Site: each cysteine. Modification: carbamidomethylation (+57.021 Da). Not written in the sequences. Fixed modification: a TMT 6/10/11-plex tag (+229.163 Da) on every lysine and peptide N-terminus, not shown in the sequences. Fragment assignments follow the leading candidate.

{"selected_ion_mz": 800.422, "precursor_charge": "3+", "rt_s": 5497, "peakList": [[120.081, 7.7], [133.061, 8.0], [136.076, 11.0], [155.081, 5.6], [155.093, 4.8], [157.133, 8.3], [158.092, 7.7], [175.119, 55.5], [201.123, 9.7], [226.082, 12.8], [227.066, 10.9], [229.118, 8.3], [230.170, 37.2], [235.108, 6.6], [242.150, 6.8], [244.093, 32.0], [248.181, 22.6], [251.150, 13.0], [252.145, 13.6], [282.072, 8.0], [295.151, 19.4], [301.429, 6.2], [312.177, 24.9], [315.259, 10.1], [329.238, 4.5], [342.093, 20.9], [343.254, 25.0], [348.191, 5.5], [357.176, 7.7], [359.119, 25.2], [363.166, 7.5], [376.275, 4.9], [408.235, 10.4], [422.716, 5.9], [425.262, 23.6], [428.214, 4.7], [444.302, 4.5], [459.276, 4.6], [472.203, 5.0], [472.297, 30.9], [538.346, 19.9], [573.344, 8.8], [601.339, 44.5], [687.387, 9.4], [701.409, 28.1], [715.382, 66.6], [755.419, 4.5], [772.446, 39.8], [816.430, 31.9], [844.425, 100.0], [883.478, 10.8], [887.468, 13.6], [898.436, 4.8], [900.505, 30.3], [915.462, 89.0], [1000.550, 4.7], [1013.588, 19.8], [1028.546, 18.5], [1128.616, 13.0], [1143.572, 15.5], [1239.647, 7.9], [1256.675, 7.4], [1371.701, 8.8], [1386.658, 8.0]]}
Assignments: y1+ +R at 175.119, y2+ +H at 312.177, y3+ +L at 425.262, y4+ +I at 538.346, y5+ +Y at 701.409, y6+ +A at 772.446, y7+ +Q at 900.505, y8+ +L at 1013.588, y9+ +D at 1128.616, y10+ +Q at 1256.675, y11+ +D at 1371.701, b1+ +L at 343.254, b2+ +E at 472.297, b3+ +E at 601.339, b4+ +N at 715.382, b5+ +E at 844.425, b6+ +A at 915.462, b7+ +I at 1028.546, b8+ +D at 1143.572, b10+ +QD at 1386.658, y1-NH3+ at 158.092, y2-NH3+ at 295.151, y3-NH3+ at 408.235, y6-NH3+ at 755.419, y7-NH3+ at 883.478, y10-NH3+ at 1239.647, b6-NH3+ at 898.436, a1+ at 315.259, a2+ at 444.302, a3+ at 573.344, a4+ at 687.387, a5+ at 816.430, a6+ at 887.468, a7+ at 1000.550, internal ID-CO at 201.123, internal EN-H2O at 226.082, internal ID at 229.118, internal AY at 235.108, internal LQ at 242.150, internal EN at 244.093, internal LH at 251.150, internal AYI at 348.191, internal IDQ at 357.176, internal DQD at 359.119, internal QAY at 363.166, internal NEAI at 428.214, internal IDQD at 472.203, imm Y at 136.076, cleaved tag at 230.170
Top candidate: LEENEAIDQDLQAYILHR, probability 0.99
Formula: C102[13C]4H168N27[15N]O35; Calculated monoisotopic mass: 2398.2331 Da; Intensity explained: 88%; Bond coverage: 17 of 17; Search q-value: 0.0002; Precursor neutral mass: 2398.244 Da

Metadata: Sample origin: Mus musculus. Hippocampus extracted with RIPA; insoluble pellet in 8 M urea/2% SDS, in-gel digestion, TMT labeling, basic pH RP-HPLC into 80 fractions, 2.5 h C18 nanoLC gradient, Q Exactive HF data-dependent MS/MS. Peptides were generated by digestion with trypsin. Instrument: Q Exactive HF; fragmentation: HCD.